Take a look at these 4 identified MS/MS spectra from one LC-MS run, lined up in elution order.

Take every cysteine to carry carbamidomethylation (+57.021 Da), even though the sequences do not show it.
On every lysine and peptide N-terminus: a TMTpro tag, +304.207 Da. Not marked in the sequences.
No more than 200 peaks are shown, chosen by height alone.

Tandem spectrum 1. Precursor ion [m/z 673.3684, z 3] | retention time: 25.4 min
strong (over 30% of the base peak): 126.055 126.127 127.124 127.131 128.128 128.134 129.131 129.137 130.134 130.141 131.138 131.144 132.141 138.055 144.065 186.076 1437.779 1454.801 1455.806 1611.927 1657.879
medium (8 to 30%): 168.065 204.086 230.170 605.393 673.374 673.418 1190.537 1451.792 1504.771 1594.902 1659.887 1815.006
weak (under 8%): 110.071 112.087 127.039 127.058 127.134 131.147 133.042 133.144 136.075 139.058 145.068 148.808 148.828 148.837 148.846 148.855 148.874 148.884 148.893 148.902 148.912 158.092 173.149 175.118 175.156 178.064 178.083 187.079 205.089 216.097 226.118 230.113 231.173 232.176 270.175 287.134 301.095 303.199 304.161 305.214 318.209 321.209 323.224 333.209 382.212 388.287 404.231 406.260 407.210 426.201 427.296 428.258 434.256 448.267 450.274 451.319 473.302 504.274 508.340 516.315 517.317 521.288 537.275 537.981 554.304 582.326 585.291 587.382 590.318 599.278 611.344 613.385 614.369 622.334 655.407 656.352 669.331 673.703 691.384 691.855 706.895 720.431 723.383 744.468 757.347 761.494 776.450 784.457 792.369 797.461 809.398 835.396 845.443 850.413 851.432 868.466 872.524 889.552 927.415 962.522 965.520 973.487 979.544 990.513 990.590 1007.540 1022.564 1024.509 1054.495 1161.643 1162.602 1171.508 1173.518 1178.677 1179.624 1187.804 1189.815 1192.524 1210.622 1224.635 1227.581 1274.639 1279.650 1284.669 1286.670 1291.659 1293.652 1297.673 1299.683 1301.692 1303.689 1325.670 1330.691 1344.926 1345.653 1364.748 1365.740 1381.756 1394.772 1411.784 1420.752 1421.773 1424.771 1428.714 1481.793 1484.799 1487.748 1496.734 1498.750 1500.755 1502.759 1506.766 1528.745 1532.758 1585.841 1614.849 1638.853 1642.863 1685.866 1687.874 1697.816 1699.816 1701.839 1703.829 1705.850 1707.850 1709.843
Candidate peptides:
* ESTTQRPGK, carrying O-linked sugar of composition HexNAc2 (+406.159 Da) at an undetermined site, probable
Ions assigned: 127.124 -> tag reporter, 130.141 -> tag reporter, 130.134 -> tag reporter, 129.137 -> tag reporter, 127.131 -> tag reporter, 138.055 -> HexNAc fragment, 126.127 -> tag reporter, 144.065 -> HexNAc fragment, 128.134 -> tag reporter, 131.138 -> tag reporter, 1611.927 -> Y0, 131.144 -> tag reporter, 186.076 -> HexNAc-H2O, 132.141 -> tag reporter, 128.128 -> tag reporter, 129.131 -> tag reporter, 204.086 -> HexNAc, 1815.006 -> Y1, 605.393 -> y(3), 168.065 -> HexNAc-2H2O, 305.214 -> intact tag, 434.256 -> b(1), 1007.540 -> b(6), 990.513 -> b(6)-NH3, 1178.677 -> y(8), 451.319 -> y(1), 744.468 -> y(4)-NH3, 406.260 -> a(1), 537.981 -> Y0+++, 521.288 -> b(2), 504.274 -> b(6)++, 622.334 -> b(3), 723.383 -> b(4), 145.068 -> HexNAc fragment iso1, 1161.643 -> y(8)-NH3, 303.199 -> y(3)++, 139.058 -> HexNAc fragment iso1, 127.134 -> tag reporter, 205.089 -> HexNAc iso1, 979.544 -> a(6), 112.087 -> imm. R-NH3, 187.079 -> HexNAc-H2O iso1, 587.382 -> y(3)-H2O, 133.144 -> tag reporter, 131.147 -> tag reporter

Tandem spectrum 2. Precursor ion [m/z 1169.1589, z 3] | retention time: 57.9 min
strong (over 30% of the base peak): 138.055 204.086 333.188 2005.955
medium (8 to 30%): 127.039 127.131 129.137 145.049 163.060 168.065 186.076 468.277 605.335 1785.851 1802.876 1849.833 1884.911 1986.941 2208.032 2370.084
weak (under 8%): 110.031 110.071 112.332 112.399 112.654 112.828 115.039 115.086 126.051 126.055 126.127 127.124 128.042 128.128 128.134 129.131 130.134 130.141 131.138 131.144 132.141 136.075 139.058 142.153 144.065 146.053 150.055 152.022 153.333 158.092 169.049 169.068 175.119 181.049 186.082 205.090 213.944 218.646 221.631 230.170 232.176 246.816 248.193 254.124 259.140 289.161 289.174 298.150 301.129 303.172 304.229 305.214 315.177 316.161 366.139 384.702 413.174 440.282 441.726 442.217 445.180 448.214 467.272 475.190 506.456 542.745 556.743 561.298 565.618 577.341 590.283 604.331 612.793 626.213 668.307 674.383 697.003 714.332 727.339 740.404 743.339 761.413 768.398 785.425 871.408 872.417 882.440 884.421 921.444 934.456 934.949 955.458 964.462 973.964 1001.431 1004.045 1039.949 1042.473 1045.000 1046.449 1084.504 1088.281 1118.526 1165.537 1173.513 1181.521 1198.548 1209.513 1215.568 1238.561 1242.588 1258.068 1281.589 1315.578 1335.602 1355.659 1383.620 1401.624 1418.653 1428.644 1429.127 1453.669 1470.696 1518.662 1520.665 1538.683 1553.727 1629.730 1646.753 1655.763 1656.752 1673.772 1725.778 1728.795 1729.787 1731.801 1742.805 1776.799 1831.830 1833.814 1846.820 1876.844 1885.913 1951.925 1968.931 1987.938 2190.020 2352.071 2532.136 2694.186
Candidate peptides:
* YHYN(HexNAc2Hex8)CSLLDGTR, probable
Ions assigned: 2005.955 -> Y1, 138.055 -> HexNAc fragment, 333.188 -> y(3), 204.086 -> HexNAc, 1802.876 -> Y0, 168.065 -> HexNAc-2H2O, 468.277 -> b(1), 186.076 -> HexNAc-H2O, 605.335 -> b(2), 129.137 -> tag reporter, 127.131 -> tag reporter, 130.141 -> tag reporter, 128.128 -> tag reporter, 127.124 -> tag reporter, 128.134 -> tag reporter, 131.144 -> tag reporter, 175.119 -> y(1), 126.127 -> tag reporter, 130.134 -> tag reporter, 132.141 -> tag reporter, 129.131 -> tag reporter, 921.444 -> y(8), 768.398 -> b(3), 131.138 -> tag reporter, 440.282 -> a(1), 1470.696 -> b(9), 366.139 -> HexHexNAc, 761.413 -> y(7), 144.065 -> HexNAc fragment, 577.341 -> a(2), 561.298 -> y(5), 305.214 -> intact tag, 448.214 -> y(4), 740.404 -> a(3), 882.440 -> b(4), 1335.602 -> y(11), 158.092 -> y(1)-NH3, 303.172 -> b(2)++, 139.058 -> HexNAc fragment iso1, 674.383 -> y(6), 110.071 -> imm. H, 136.075 -> imm. Y, 1453.669 -> b(9)-NH3, 205.090 -> HexNAc iso1, 301.129 -> int HY, 169.068 -> HexNAc-2H2O iso1, 315.177 -> y(3)-H2O

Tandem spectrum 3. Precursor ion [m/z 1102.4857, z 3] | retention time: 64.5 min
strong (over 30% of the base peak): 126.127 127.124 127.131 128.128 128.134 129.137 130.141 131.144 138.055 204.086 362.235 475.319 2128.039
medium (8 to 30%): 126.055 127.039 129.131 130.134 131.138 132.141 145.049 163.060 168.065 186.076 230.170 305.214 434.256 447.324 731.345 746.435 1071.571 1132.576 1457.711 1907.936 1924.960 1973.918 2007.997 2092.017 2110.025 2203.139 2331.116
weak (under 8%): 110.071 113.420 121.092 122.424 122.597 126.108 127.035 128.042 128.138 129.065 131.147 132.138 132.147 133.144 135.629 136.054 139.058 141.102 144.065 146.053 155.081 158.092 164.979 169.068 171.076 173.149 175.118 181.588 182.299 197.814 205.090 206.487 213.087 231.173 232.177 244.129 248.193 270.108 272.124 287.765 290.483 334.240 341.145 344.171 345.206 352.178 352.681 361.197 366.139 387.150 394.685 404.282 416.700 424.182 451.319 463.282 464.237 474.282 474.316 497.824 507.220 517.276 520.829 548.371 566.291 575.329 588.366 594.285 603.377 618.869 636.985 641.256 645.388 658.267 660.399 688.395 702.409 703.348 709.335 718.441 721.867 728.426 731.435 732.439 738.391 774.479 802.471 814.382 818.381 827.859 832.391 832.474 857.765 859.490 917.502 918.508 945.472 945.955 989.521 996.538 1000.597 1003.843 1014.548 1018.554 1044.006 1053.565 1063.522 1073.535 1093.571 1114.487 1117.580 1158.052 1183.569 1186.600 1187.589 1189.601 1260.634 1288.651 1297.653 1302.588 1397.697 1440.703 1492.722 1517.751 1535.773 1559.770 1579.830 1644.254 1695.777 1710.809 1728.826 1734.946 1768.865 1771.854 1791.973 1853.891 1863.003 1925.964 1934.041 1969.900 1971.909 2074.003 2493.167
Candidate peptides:
* ECHTIQN(HexNAc2Hex6)YTLWR with an M+2 precursor, probable
Ions assigned: 2128.039 -> Y1, 127.131 -> tag reporter, 127.124 -> tag reporter, 130.141 -> tag reporter, 138.055 -> HexNAc fragment, 126.127 -> tag reporter, 128.134 -> tag reporter, 128.128 -> tag reporter, 131.144 -> tag reporter, 129.137 -> tag reporter, 204.086 -> HexNAc, 132.141 -> tag reporter, 1924.960 -> Y0, 129.131 -> tag reporter, 130.134 -> tag reporter, 131.138 -> tag reporter, 2331.116 -> Y2, 168.065 -> HexNAc-2H2O, 186.076 -> HexNAc-H2O, 434.256 -> b(1), 731.345 -> b(3), 305.214 -> intact tag, 2493.167 -> Y3, 175.118 -> y(1), 575.329 -> y(4), 594.285 -> b(2), 814.382 -> b(4)-H2O, 832.391 -> b(4), 416.700 -> b(4)++, 1073.535 -> b(6), 139.058 -> HexNAc fragment iso1, 738.391 -> y(5), 144.065 -> HexNAc fragment, 366.139 -> HexHexNAc, 945.472 -> b(5), 1093.571 -> y(8), 474.282 -> y(3), 566.291 -> a(2), 361.197 -> y(2), 110.071 -> imm. H, 205.090 -> HexNAc iso1, 169.068 -> HexNAc-2H2O iso1, 1925.964 -> Y0 iso1, 128.138 -> tag reporter, 132.138 -> tag reporter, 703.348 -> a(3), 132.147 -> tag reporter, 507.220 -> int QNYT, 133.144 -> tag reporter, 131.147 -> tag reporter

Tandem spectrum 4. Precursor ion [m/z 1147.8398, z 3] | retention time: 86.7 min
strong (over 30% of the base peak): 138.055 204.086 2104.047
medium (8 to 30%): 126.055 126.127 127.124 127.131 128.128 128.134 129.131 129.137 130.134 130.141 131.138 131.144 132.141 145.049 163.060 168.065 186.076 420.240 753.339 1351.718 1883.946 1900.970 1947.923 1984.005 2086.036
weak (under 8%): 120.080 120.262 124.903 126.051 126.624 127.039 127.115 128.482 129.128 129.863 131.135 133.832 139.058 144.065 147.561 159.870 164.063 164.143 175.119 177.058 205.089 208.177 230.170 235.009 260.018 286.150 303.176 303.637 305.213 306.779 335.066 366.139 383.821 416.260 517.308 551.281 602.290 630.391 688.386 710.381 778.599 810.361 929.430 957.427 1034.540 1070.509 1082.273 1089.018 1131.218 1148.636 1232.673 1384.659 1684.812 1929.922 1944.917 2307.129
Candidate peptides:
* DMSDGFISN(HexNAc2Hex7)LTIQR, probable
Ions assigned: 2104.047 -> Y1, 204.086 -> HexNAc, 138.055 -> HexNAc fragment, 168.065 -> HexNAc-2H2O, 1900.970 -> Y0, 127.124 -> tag reporter, 129.137 -> tag reporter, 130.134 -> tag reporter, 129.131 -> tag reporter, 131.144 -> tag reporter, 132.141 -> tag reporter, 128.134 -> tag reporter, 128.128 -> tag reporter, 186.076 -> HexNAc-H2O, 753.339 -> b(4), 127.131 -> tag reporter, 130.141 -> tag reporter, 126.127 -> tag reporter, 131.138 -> tag reporter, 420.240 -> b(1), 2307.129 -> Y2, 810.361 -> b(5), 957.427 -> b(6), 175.119 -> y(1), 1070.509 -> b(7), 144.065 -> HexNAc fragment, 517.308 -> y(4), 205.089 -> HexNAc iso1, 416.260 -> y(3), 120.080 -> imm. F, 139.058 -> HexNAc fragment iso1, 305.213 -> intact tag, 366.139 -> HexHexNAc, 630.391 -> y(5), 303.176 -> y(2), 929.430 -> a(6), 551.281 -> b(2), 1384.659 -> b(10), 286.150 -> y(2)-NH3, 129.128 -> tag reporter, 131.135 -> tag reporter

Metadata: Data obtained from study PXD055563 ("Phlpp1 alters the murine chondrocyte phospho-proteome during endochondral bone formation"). The biological source of the sample is Mus musculus. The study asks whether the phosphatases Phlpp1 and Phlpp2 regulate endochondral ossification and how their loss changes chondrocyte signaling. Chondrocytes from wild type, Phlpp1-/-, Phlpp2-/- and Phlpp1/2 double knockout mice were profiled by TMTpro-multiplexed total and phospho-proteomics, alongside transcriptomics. The sample: material: chondrocytes; extract: total protein (unenriched); fraction: 12. For digestion, trypsin was used. Acquired on Orbitrap Fusion Lumos.